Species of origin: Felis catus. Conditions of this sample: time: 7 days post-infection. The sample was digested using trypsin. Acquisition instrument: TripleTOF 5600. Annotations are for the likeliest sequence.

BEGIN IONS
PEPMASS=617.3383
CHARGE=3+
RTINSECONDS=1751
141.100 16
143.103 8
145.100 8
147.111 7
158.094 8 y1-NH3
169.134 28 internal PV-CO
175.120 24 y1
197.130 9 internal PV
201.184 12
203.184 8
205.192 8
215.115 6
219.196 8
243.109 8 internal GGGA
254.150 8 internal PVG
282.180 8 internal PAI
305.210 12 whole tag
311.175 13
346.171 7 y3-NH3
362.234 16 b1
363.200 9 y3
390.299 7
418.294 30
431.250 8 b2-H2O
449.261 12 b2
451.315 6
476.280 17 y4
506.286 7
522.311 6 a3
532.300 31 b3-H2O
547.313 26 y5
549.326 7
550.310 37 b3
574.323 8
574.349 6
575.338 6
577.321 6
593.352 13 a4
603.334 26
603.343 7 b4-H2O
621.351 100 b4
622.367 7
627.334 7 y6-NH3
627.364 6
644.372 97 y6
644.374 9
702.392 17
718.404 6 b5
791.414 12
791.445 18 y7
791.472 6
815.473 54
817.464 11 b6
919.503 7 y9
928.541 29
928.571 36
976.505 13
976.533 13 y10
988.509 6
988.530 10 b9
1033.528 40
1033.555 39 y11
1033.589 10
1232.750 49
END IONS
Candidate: [iTRAQ8plex]-GSTAPVGGGAFPAISTR (99%)
Mods: an iTRAQ 8-plex tag on the N-terminus
Precursor error: -3.8 ppm
Bonds covered: 15 of 16
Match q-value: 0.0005
Precursor neutral mass: 1848.993 Da
Order not fixed by the main ion series: S15-T16